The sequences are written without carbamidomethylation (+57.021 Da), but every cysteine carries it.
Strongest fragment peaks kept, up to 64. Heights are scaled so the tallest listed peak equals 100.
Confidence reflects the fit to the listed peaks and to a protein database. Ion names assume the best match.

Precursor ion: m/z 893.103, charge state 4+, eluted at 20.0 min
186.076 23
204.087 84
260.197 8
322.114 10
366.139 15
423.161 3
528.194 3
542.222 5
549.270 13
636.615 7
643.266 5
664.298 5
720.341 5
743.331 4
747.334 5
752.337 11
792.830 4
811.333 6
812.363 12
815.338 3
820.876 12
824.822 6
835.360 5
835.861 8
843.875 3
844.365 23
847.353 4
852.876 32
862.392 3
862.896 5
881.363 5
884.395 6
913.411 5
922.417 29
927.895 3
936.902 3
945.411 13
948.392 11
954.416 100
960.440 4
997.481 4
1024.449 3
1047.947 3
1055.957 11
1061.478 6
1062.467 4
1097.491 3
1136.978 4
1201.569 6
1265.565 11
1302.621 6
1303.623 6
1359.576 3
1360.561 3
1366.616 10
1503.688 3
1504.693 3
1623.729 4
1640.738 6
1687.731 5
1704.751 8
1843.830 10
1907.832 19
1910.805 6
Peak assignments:
* 260.197 = y2
* 549.270 = y4
* 664.298 = y5
* 811.333 = y6
* 948.392 = y7
* 1061.478 = y8
* 1265.565 = y10
* 1366.616 = y11
* 752.337 = y12^2
* 747.334 = y6-64
* 884.395 = y7-64
* 997.481 = y8-64
* 1201.569 = y10-64
* 1302.621 = y11-64
* 720.341 = y12-64^2
* 743.331 = y12-18^2
* 322.114 = b3-17
* 423.161 = b4-17
* 186.076 = HexNAc-H2O
* 204.087 = HexNAc
* 366.139 = HexHexNAc
* 528.194 = Hex2HexNAc
* 636.615 = Y1^3
* 852.876 = Y0^2
* 954.416 = Y1^2
* 1055.957 = Y2^2
* 1136.978 = Y3^2
* 1704.751 = Y0
* 1907.832 = Y1
* 1303.623 = y11-64 iso1
Match: SN[+1864.6342]HTGFLHM[+15.9949]DCEIK
Confidence: high
Elemental formula: C141H225N23O79S2
Explained intensity: 67%
Bonds covered: 9 of 13
Precursor neutral mass: 3568.383 Da
Order not fixed by the main ion series: S1-N2, G5-F6, C11-E12, I13-K14

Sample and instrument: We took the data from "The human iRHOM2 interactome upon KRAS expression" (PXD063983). This one is from Homo sapiens. Recorded for this sample: material: cells (anti-HA immunoprecipitate); genotype: HA-iRhom2 wild type; treatment: GFP control; medium: DMEM high glucose with 10% FBS; extract: anti-HA pull-down, on-bead tryptic digest. Proteins were subjected to digestion with trypsin. Instrument: Q Exactive, HCD.